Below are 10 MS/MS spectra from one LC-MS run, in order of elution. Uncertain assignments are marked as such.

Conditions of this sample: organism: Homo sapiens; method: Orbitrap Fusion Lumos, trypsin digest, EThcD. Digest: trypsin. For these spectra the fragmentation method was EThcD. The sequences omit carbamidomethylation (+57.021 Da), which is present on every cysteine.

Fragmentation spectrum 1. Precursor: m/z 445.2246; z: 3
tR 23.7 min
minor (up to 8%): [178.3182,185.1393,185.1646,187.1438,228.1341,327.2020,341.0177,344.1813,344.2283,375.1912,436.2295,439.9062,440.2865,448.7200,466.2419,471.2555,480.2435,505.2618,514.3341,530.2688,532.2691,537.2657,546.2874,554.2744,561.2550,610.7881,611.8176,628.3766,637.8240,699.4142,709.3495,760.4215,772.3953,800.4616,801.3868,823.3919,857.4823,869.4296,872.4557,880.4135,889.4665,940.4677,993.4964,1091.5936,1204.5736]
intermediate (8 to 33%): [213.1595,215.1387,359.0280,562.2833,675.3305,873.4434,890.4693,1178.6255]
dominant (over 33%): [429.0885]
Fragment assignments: y10++ at 561.2550, y11++ at 610.7881, z4+ at 466.2419, b2+ at 213.1595, c8+ at 869.4296, c9+ at 940.4677, c11+ at 1204.5736, a2+ at 185.1646
Sequence: IVVDCAHGATYK
Confidence: medium
Other candidates: LVVDCAHGATYK, very low
I/L variants: identical fragment masses.

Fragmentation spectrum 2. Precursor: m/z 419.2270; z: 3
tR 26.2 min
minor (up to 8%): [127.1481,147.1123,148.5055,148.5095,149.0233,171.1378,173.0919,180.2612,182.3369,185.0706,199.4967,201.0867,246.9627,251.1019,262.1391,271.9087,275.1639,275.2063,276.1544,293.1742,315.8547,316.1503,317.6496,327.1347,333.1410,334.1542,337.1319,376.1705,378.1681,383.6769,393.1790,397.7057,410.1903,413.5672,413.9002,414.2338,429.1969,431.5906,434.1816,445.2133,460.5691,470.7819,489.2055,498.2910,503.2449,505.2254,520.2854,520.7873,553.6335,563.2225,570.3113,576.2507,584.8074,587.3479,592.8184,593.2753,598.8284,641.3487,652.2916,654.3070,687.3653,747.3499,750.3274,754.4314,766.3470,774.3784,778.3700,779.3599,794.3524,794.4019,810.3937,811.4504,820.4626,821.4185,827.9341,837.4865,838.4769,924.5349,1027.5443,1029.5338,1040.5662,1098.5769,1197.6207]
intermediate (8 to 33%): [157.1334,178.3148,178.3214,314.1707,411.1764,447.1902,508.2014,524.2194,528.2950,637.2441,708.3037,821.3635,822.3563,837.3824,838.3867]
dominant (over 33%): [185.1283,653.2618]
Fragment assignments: y9++ at 470.7819, y10++ at 528.2950, y11++ at 592.8184, z5+ at 570.3113, z6+ at 641.3487, z7+ at 754.4314, z8+ at 811.4504, z9+ at 924.5349, z10++ at 520.2854, z11++ at 584.8074, b2+ at 201.0867, b4+ at 429.1969, c3+ at 333.1410, c5+ at 503.2449, c7+ at 687.3653, c10+ at 1027.5443, c11+ at 1098.5769, z10+H+ at 1040.5662, a2+ at 173.0919, z10++ M+1 at 520.7873
Sequence: AEDIGIAKPDAR
Confidence: fairly high
Probable co-eluting peptide: ALEMMDK [z=2] - y1+ at 147.1123, b2+ at 185.1283, y2+ at 262.1391, b3+ at 314.1707, y3+ at 393.1790, b4+ at 445.2133, y4+ at 524.2194, b5+ at 576.2507, y5+ at 653.2618, y6+ at 766.3470

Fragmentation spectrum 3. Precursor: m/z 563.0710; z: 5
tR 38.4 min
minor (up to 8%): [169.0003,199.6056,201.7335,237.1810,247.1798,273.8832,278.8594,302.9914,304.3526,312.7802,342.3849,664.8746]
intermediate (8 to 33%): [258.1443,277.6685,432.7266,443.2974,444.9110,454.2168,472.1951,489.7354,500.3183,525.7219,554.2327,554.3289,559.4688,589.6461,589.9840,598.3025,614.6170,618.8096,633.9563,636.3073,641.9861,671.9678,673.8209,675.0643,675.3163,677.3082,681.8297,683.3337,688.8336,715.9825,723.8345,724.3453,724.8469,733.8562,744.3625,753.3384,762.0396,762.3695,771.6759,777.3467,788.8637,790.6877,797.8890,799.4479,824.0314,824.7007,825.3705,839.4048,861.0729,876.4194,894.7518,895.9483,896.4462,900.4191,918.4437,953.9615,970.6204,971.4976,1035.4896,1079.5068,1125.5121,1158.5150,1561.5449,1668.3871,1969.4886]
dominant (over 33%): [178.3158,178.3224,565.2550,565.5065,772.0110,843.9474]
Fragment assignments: y12++ at 681.8297, y18+++ at 677.3082, y20+++ at 753.3384, z7+ at 744.3625, z8++ at 454.2168, z12++ at 673.8209, z13++ at 724.3453, z14++ at 788.8637, z16+++ at 614.6170, z18+++ at 671.9678, z21+++ at 771.6759, z22+++ at 790.6877, b6+ at 554.3289, b6++ at 277.6685, c4+ at 443.2974, c5+ at 500.3183, c8+ at 799.4479, c10+ at 971.4976, c12++ at 618.8096, c13++ at 683.3337, c14++ at 733.8562, c15++ at 797.8890, c17++ at 895.9483, c21+++ at 762.0396, c25+++ at 894.7518, y13-NH3++ at 723.8345, precursor-H2O^5 at 559.4688, z13++ M+1 at 724.8469, c21+++ M+1 at 762.3695, z21+++ M+1 at 772.0110, c17++ M+1 at 896.4462
Sequence: VKPTGAPMDGQHETQVPDYSKDPEGK
Confidence: high

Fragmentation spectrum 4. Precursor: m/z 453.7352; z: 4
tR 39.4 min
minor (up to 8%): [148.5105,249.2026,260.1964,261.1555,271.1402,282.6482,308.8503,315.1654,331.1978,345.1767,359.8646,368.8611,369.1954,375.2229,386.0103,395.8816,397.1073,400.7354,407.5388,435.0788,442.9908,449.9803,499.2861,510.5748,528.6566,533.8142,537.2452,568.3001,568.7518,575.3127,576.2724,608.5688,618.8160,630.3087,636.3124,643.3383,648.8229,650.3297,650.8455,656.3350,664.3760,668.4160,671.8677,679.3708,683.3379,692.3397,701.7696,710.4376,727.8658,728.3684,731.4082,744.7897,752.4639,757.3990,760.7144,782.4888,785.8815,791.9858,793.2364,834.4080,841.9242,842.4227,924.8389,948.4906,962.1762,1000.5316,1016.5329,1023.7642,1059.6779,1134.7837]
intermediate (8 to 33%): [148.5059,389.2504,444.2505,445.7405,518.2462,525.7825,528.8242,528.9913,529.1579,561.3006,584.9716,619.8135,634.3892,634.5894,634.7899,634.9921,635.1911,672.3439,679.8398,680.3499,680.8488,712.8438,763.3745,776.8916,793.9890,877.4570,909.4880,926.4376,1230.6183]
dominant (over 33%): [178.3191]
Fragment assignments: y2+ at 260.1964, y3+ at 375.2229, y12++ at 656.3350, y15++ at 842.4227, z6+ at 692.3397, z7+ at 763.3745, z8+ at 926.4376, z11++ at 619.8135, z13++ at 712.8438, z14++ at 776.8916, z15++ at 834.4080, b10+++ at 368.8611, b14+++ at 518.2462, c2+ at 261.1555, c3+ at 389.2504, c5+ at 575.3127, c7++ at 400.7354, c8++ at 444.2505, c9++ at 525.7825, c10++ at 561.3006, c11++ at 618.8160, c13++ at 727.8658, c15++ at 841.9242, internal KEG at 315.1654, c13++ M+1 at 728.3684
Sequence: KDKEGKPSYADFADLK
Confidence: high

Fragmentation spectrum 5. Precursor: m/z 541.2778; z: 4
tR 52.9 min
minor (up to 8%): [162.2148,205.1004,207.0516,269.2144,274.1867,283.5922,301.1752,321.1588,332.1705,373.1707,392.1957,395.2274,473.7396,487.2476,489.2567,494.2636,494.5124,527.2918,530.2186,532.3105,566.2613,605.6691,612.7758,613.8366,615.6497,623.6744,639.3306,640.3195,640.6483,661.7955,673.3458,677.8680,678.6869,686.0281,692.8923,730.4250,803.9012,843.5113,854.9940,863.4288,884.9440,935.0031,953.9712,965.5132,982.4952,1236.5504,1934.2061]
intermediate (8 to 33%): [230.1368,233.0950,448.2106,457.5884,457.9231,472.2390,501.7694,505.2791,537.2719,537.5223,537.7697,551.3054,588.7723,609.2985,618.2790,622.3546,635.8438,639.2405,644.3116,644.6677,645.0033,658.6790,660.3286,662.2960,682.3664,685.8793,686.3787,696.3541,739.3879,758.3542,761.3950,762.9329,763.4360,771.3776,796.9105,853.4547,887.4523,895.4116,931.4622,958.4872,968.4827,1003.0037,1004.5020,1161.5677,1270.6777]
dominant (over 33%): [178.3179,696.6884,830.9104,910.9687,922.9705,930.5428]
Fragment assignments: y2+ at 274.1867, y13++ at 692.8923, y17+++ at 658.6790, y17++++ at 494.2636, z3+ at 395.2274, z5+ at 622.3546, z9++ at 501.7694, z10++ at 551.3054, z14++ at 762.9329, c5+ at 639.2405, c10+ at 1161.5677, c14++ at 771.3776, c16++ at 884.9440, c18++ at 1003.0037, y17++++ M+1 at 494.5124, z14++ M+1 at 763.4360
Sequence: GMCCLRPGIVGVSHNIHVR
Confidence: fairly high

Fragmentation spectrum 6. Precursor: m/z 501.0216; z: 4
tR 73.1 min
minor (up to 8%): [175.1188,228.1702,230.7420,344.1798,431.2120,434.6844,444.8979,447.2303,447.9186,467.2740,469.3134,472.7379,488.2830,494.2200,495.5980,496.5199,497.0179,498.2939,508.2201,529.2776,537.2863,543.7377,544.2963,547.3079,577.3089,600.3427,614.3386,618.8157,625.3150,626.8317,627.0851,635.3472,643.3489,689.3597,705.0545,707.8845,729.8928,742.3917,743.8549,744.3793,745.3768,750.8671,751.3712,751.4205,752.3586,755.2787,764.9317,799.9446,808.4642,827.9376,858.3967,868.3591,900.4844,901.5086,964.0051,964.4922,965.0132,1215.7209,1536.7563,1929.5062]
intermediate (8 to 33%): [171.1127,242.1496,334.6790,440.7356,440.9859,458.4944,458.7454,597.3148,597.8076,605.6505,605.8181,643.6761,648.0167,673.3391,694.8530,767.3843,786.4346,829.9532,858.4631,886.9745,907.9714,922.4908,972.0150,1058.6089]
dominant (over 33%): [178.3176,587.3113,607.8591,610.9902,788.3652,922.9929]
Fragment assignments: y1+ at 175.1188, y5+ at 447.2303, y7+ at 689.3597, y10++ at 537.2863, y11++ at 605.8181, y16+++ at 587.3113, y16++++ at 440.7356, y17+++ at 610.9902, y17++++ at 458.4944, z4+ at 344.1798, z5+ at 431.2120, z6+ at 544.2963, z7+ at 673.3391, z8+ at 788.3652, z9++ at 472.7379, z10++ at 529.2776, z11++ at 597.8076, z14++ at 767.3843, z17++ at 907.9714, z17+++ at 605.6505, z18+++ at 643.3489, b2+ at 171.1127, b3+ at 242.1496, c5+ at 469.3134, c8+ at 808.4642, c10+ at 1058.6089, c11++ at 607.8591, c13++ at 729.8928, c14++ at 786.4346, c15++ at 829.9532, c16++ at 858.4631, c17++ at 886.9745, c18++ at 922.4908, y18-NH3++ at 964.0051, precursor-H2O++++ at 496.5199, y16++++ M+1 at 440.9859, y17++++ M+1 at 458.7454, c18++ M+1 at 922.9929
Sequence: GLAPINPQHIRDEISGGAR
Confidence: high

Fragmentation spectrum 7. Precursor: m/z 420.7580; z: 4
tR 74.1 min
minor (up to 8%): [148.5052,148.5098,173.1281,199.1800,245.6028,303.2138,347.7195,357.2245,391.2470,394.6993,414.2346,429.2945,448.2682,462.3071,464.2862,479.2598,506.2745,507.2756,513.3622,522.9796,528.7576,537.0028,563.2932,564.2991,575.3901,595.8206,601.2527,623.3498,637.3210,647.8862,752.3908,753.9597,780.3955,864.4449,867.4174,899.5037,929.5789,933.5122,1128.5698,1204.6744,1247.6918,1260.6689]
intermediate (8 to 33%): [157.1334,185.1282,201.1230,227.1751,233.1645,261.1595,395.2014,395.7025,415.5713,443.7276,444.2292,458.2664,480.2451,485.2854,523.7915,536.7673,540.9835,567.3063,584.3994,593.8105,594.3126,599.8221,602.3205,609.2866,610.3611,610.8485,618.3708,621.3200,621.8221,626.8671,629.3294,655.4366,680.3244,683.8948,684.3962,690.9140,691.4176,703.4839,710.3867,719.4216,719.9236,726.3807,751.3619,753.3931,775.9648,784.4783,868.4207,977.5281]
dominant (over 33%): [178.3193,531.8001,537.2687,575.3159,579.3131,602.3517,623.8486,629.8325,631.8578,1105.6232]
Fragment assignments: y11++ at 618.3708, y13+++ at 485.2854, y14+++ at 522.9796, z4+ at 429.2945, z11++ at 610.3611, z12++ at 683.8948, b2+ at 227.1751, c4+ at 462.3071, c5+ at 575.3901, c6+ at 703.4839, c8+ at 929.5789, c11++ at 626.8671, c12++ at 690.9140, c13++ at 719.4216, c14++ at 775.9648, y9-NH3+ at 977.5281, y10-NH3+ at 1105.6232, b8-NH3++ at 448.2682, a2+ at 199.1800, z12++ M+1 at 684.3962, c12++ M+1 at 691.4176, c13++ M+1 at 719.9236
Sequence: LLAFLKEPEPPKGLK
Confidence: fairly high

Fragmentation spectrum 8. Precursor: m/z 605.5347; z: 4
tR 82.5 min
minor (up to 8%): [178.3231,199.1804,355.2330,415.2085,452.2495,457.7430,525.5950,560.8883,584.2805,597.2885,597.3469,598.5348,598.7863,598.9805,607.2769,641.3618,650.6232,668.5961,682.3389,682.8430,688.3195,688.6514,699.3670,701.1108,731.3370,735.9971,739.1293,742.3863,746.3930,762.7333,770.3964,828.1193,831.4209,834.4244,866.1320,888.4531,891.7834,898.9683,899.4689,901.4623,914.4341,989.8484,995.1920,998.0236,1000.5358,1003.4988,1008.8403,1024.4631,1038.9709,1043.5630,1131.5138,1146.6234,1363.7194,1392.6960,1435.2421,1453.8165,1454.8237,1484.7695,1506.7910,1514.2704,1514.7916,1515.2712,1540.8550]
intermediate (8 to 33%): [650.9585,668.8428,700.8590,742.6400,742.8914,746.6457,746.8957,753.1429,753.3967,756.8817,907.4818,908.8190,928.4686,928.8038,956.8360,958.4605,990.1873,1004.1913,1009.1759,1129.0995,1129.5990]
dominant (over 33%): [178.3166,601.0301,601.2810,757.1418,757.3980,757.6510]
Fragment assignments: y15+++ at 650.6232, y16+++ at 688.3195, b9+ at 901.4623, c7+ at 746.3930, c13++ at 699.3670, c14+ at 1484.7695, c14++ at 742.8914, c17++ at 958.4605, c19++ at 1131.5138, b5-H2O+ at 452.2495, b13-NH3++ at 682.3389, precursor-H2O++++ at 601.0301, precursor-NH3++++ at 601.2810, y15+++ M+1 at 650.9585, b13-NH3++ M+1 at 682.8430, y16+++ M+1 at 688.6514
Sequence: EVGALMQTATIQHSYMHCWR
Confidence: fairly high

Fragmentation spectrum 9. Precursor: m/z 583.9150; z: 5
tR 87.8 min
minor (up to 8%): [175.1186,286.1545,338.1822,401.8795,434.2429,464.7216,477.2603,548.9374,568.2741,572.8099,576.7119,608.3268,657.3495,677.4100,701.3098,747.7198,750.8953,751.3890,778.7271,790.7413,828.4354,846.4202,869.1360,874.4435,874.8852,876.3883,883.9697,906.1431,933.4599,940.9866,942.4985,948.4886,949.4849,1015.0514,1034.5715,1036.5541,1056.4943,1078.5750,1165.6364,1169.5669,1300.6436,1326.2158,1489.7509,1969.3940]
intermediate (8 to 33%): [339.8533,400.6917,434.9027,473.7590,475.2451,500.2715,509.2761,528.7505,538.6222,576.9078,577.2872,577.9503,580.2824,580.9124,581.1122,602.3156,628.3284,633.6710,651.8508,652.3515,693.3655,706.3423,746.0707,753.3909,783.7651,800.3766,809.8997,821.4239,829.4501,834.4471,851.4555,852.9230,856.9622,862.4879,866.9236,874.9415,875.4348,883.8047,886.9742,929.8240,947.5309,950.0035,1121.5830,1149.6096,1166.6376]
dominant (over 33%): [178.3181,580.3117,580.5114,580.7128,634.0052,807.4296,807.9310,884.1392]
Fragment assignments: y13+++ at 477.2603, y15++ at 807.4296, y15+++ at 538.6222, y16++ at 856.9622, y17++ at 950.0035, y17+++ at 633.6710, y18+++ at 657.3495, z4+ at 568.2741, z10++ at 572.8099, z11++ at 608.3268, z14++ at 750.8953, z17+++ at 628.3284, b10++ at 473.7590, b11++ at 509.2761, b12++ at 602.3156, b13++ at 651.8508, b24++ at 1166.6376, c7+ at 677.4100, c9+ at 862.4879, c11+ at 1034.5715, c17++ at 851.4555, c18++ at 886.9742, c23+++ at 746.0707, c24+++ at 783.7651, c25+++ at 829.4501, c26+++ at 883.8047, y6-NH3+ at 751.3890, b9-NH3+ at 828.4354, b11-H2O++ at 500.2715, b20-NH3++ at 940.9866, precursor-H2O^5 at 580.3117, precursor-NH3^5 at 580.5114, precursor-NH3^5 M+1 at 580.7128, precursor-NH3^5 M+2 at 580.9124, precursor-NH3^5 M+3 at 581.1122, y17+++ M+1 at 634.0052, b13++ M+1 at 652.3515, y15++ M+1 at 807.9310, c26+++ M+1 at 884.1392
Sequence: IAHPLAGANTAWVPSPTAAALHALHYHK
Confidence: high

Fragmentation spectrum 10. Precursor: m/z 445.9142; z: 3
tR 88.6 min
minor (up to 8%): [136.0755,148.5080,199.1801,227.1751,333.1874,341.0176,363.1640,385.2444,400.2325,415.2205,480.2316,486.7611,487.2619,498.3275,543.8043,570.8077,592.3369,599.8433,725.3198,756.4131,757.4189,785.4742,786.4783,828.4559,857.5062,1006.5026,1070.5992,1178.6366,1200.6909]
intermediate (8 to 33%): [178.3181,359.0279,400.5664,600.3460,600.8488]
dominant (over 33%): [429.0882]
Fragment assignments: y3+ at 333.1874, y7+ at 725.3198, y7++ at 363.1640, z4+ at 480.2316, z10+ at 1006.5026, b2+ at 227.1751, b4+ at 385.2444, b5+ at 498.3275, c9+ at 857.5062, c12+ at 1178.6366, a2+ at 199.1801, Y immonium at 136.0755
Sequence: LISALLDGGYSAR
Confidence: low
Other candidates: LLSALLDGGYSAR, low
I/L variants: identical fragment masses.